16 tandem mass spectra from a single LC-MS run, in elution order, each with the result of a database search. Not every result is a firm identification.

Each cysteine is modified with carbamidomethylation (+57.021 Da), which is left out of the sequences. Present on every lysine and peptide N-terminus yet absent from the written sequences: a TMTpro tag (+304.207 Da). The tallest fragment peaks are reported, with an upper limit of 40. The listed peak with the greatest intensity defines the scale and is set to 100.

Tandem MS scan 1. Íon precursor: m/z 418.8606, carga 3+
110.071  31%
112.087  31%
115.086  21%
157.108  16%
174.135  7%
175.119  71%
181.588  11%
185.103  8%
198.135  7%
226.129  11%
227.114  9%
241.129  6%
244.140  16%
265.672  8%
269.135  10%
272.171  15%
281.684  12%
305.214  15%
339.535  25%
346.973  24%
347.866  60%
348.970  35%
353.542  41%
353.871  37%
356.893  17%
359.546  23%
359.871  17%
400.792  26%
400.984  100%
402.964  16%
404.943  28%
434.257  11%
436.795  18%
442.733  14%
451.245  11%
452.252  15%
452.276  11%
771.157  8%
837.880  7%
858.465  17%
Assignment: unknown

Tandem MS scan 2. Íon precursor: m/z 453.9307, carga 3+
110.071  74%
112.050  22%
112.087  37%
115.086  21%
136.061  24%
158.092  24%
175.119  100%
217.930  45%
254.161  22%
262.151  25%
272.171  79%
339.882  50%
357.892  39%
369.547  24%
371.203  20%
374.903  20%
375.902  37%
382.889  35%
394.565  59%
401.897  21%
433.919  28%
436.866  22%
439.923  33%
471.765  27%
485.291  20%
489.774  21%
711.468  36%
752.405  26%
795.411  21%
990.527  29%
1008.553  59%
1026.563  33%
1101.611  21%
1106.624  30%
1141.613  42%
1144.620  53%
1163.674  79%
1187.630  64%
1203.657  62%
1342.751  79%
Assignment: RSPPRADTR - 55%; alternatively SRPETGRPR - 20%; alternatively another sequence or form - 25%
Labelled peaks (best match):
175.119 → y1+
485.291 → b6++
158.092 → y1-NH3+
795.411 → y7-NH3+
112.087 → imm R-NH3

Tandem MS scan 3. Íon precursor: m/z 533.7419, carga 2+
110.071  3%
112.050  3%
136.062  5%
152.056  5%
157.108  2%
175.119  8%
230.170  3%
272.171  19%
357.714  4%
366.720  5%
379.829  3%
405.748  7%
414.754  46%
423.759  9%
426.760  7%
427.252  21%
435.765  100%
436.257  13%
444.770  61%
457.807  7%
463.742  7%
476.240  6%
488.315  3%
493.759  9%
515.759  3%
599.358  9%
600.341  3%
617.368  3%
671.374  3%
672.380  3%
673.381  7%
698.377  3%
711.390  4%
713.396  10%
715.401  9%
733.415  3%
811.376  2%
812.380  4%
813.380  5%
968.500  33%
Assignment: none found

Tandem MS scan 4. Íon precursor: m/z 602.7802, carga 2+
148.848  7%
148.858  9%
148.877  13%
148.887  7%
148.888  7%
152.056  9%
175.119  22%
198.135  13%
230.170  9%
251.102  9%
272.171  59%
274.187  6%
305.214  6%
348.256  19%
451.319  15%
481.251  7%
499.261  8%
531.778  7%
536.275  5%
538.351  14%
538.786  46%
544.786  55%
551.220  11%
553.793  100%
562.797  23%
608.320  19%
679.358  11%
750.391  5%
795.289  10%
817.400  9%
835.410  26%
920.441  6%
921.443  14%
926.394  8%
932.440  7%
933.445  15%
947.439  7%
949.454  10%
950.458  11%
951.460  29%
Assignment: STDSAPS[+79.9663]R - 15%; alternatively STDS[+79.9663]APSR - 10%; alternatively another sequence or form - 75%
Labelled peaks (best match):
175.119 → y1+
608.320 → b3+
499.261 → y5-H3PO4+
795.289 → y7-H2O+
553.793 → p-H3PO4++
305.214 → whole tag

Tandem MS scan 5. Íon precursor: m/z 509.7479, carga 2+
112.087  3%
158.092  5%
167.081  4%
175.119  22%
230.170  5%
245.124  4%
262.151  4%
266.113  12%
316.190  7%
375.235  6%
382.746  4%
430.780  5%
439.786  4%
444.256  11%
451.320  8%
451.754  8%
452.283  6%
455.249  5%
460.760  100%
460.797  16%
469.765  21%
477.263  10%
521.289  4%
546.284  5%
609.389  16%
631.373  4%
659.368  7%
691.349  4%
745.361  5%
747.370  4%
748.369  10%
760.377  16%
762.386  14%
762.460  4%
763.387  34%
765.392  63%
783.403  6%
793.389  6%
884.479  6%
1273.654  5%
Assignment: no confident match

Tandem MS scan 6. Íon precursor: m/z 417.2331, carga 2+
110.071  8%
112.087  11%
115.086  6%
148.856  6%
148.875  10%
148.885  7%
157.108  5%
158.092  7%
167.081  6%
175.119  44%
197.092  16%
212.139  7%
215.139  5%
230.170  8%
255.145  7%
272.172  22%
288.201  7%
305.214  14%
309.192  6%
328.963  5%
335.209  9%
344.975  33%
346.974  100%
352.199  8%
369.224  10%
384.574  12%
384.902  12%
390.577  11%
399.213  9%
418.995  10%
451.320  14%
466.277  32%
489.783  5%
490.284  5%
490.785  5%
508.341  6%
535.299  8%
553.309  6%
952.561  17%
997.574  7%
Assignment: no peptide assigned

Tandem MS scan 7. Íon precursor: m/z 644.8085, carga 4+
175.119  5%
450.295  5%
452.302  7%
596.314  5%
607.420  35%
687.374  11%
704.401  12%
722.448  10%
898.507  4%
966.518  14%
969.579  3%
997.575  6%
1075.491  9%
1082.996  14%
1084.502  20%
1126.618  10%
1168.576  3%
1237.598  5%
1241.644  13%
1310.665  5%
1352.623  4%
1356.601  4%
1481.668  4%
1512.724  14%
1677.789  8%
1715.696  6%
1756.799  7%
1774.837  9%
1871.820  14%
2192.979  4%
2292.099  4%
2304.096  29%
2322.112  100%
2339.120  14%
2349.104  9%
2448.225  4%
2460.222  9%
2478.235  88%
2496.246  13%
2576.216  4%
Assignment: RENPPVEDS[+79.9663]SDEDDKR - 95%
Labelled peaks:
175.119 → y1+
607.420 → y2+
722.448 → y3+
966.518 → y5+
1168.576 → y7+
704.401 → b3+
898.507 → b5+
997.575 → b6+
1126.618 → b7+
1241.644 → b8+
1237.598 → y8-H3PO4+
1352.623 → y9-H3PO4+
1481.668 → y10-H3PO4+
1677.789 → y12-H3PO4+
1774.837 → y13-H3PO4+
687.374 → b3-NH3+
1310.665 → b9-H3PO4+
1512.724 → b11-H3PO4+
1756.799 → b13-H3PO4+
1871.820 → b14-H3PO4+
969.579 → a6+
2576.216 → p+

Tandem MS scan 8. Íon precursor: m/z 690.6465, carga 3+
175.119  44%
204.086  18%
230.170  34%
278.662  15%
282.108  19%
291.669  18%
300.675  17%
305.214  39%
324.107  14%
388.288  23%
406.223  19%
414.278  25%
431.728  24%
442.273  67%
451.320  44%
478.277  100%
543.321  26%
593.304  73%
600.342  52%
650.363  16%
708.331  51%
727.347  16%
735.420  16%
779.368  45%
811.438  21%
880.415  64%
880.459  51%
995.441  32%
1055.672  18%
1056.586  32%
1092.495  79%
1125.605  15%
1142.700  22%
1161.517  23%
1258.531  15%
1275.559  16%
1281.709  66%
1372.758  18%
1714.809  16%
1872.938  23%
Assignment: unknown

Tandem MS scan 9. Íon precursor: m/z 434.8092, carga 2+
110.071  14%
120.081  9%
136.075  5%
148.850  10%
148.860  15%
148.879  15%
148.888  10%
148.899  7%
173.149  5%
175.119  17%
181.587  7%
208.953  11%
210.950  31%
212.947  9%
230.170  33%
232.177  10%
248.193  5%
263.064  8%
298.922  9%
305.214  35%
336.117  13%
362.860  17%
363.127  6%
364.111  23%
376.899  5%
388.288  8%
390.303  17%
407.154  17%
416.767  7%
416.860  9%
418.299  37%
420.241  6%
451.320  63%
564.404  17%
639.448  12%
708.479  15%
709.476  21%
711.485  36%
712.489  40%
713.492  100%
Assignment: unknown

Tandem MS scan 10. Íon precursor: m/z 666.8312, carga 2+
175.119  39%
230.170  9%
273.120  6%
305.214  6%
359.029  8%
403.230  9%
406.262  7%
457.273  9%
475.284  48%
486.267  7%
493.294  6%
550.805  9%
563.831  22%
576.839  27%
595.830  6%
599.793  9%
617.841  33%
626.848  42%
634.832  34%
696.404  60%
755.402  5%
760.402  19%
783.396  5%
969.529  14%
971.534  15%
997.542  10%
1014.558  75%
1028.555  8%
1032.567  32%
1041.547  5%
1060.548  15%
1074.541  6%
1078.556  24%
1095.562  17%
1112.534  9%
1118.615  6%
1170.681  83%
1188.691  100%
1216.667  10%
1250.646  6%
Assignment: TS[+79.9663]PLM[+15.9949]LDR - 99%
Labelled peaks:
175.119 → y1+
403.230 → y3+
760.402 → y6+
406.262 → b1+
783.396 → b4+
273.120 → y2-NH3+
486.267 → y4-CH4SO+
696.404 → y6-CH4SO+
475.284 → b2-H3PO4+
755.402 → a4+
617.841 → p-H3PO4++
634.832 → p-CH4SO++
305.214 → whole tag

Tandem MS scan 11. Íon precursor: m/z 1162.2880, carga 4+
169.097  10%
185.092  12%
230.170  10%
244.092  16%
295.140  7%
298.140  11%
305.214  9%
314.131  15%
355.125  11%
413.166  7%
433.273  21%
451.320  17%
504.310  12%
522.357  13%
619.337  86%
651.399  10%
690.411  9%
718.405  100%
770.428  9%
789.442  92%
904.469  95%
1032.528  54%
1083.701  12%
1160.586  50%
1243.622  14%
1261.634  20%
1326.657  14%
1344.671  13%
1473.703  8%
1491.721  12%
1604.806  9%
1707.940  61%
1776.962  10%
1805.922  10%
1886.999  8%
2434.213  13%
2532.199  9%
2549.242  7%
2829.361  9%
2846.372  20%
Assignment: QADVADQQTTELPAENGETENQS[+79.9663]PAS[+79.9663]EEEKEAK - 90%; alternatively QADVADQQTTELPAENGET[+79.9663]ENQSPAS[+79.9663]EEEKEAK - 5%
Labelled peaks (best match):
451.320 → y1+
522.357 → y2+
651.399 → y3+
1083.701 → y4+
1805.922 → y10+
433.273 → b1+
504.310 → b2+
619.337 → b3+
718.405 → b4+
789.442 → b5+
904.469 → b6+
1032.528 → b7+
1160.586 → b8+
1261.634 → b9+
1491.721 → b11+
1604.806 → b12+
770.428 → y8-H3PO4++
1707.940 → y10-H3PO4+
1243.622 → b9-H2O+
1344.671 → b10-H2O+
1473.703 → b11-H2O+
690.411 → a4+
169.097 → internal PA
244.092 → internal DQ
298.140 → internal PAE
305.214 → whole tag

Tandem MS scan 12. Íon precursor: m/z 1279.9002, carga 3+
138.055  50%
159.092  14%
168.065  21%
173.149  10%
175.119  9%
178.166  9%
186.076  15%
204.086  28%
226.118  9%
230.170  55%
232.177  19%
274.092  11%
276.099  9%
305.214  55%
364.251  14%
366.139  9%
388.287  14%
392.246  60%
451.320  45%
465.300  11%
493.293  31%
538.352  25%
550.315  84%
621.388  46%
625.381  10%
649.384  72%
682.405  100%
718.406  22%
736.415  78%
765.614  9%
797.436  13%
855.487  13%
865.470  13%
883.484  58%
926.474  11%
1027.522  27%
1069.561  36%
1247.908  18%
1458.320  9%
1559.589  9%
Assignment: STGVSFWTQDS[+79.9663]DENEQERQSDTEDGSSK - 50%; alternatively STGVSFWTQDSDENEQERQS[+79.9663]DTEDGSSK - 35%; alternatively STGVSFWT[+79.9663]QDSDENEQERQSDTEDGSSK - 10%
Labelled peaks (best match):
451.320 → y1+
538.352 → y2+
625.381 → y3+
682.405 → y4+
797.436 → y5+
926.474 → y6+
1027.522 → y7+
392.246 → b1+
493.293 → b2+
550.315 → b3+
649.384 → b4+
736.415 → b5+
883.484 → b6+
1069.561 → b7+
718.406 → b5-H2O+
865.470 → b6-H2O+
364.251 → a1+
465.300 → a2+
621.388 → a4+
855.487 → a6+
159.092 → imm W
305.214 → whole tag

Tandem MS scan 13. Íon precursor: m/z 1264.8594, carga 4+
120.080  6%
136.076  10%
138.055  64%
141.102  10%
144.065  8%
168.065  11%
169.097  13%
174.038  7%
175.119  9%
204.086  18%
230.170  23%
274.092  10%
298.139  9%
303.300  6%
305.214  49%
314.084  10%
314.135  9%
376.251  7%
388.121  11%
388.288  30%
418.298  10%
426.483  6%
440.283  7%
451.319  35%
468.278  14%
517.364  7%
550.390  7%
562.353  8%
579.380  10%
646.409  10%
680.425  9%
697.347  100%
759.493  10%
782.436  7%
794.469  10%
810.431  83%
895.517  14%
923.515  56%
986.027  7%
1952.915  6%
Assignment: YNDLIPAES[+79.9663]SSLTEKPSEISDSQGSDSEYEVDTNTQK - 10%; alternatively YNDLIPAESSSLTEKPSEIS[+79.9663]DSQGSDSEYEVDTNTQK - 10%; alternatively YNDLIPAESSSLTEKPSEISDS[+79.9663]QGSDSEYEVDTNTQK - 10%; alternatively YNDLIPAESSSLTEKPS[+79.9663]EISDSQGSDSEYEVDTNTQK - 10%; alternatively another sequence or form - 60%
Labelled peaks (best match):
451.319 → y1+
579.380 → y2+
680.425 → y3+
794.469 → y4+
895.517 → y5+
468.278 → b1+
697.347 → b3+
810.431 → b4+
923.515 → b5+
562.353 → y2-NH3+
440.283 → a1+
782.436 → a4+
141.102 → internal PA-CO
169.097 → internal PA
298.139 → internal PAE
314.135 → internal PSE
136.076 → imm Y
305.214 → whole tag

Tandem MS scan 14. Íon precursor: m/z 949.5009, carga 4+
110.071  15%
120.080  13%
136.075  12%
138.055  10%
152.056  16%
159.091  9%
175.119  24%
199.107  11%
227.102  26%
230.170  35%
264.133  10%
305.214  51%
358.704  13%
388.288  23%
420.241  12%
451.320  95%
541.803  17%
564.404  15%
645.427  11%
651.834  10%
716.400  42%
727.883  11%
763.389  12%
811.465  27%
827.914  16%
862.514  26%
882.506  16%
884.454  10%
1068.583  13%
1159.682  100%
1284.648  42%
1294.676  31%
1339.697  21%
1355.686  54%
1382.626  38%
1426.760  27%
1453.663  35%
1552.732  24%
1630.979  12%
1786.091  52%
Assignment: DKDDQEWESTS[+79.9663]PPKPTVFISGVIAR - 75%; alternatively DKDDQEWES[+79.9663]TSPPKPTVFISGVIAR - 10%; alternatively DKDDQEWEST[+79.9663]SPPKPTVFISGVIAR - 5%
Labelled peaks (best match):
175.119 → y1+
862.514 → y8+
1159.682 → y11+
1786.091 → y14+
420.241 → b1+
541.803 → b4++
1339.697 → b6+
763.389 → b7++
827.914 → b8++
1284.648 → y20-NH3++
120.080 → imm F
159.091 → imm W
305.214 → whole tag

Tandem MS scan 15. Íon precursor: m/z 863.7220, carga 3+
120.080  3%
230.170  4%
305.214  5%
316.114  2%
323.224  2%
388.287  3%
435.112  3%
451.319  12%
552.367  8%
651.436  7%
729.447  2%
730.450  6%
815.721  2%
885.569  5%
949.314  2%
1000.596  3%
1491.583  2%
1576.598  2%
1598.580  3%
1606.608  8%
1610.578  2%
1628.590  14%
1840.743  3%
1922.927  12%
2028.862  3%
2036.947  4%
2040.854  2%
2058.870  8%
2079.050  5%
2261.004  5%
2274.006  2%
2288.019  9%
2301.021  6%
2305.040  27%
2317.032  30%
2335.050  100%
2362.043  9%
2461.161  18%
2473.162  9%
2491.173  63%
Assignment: unidentified

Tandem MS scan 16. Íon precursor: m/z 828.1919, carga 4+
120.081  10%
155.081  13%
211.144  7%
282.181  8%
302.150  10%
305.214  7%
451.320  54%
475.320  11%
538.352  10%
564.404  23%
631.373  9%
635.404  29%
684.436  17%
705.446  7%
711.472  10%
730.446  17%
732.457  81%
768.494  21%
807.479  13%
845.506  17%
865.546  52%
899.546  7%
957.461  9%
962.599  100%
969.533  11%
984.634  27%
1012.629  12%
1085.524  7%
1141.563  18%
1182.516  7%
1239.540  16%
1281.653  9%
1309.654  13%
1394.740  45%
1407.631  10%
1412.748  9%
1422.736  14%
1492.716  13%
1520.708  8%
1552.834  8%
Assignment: VAS[+79.9663]SVEQLNIIEDEVSQPLAAPPSK - 45%; alternatively VASS[+79.9663]VEQLNIIEDEVSQPLAAPPSK - 45%
Labelled peaks (best match):
451.320 → y1+
538.352 → y2+
635.404 → y3+
732.457 → y4+
475.320 → b2+
957.461 → b6+
1085.524 → b7+
631.373 → b4-H3PO4+
730.446 → b5-H3PO4+
282.181 → internal PLA
305.214 → whole tag

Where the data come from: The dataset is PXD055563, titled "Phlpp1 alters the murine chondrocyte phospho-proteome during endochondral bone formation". The specimen is from Mus musculus. The sample: material: chondrocytes; extract: phosphopeptide enriched (Fe-NTA); fraction: 05. Proteolytic enzyme: trypsin. Note that the instrument was Orbitrap Fusion Lumos.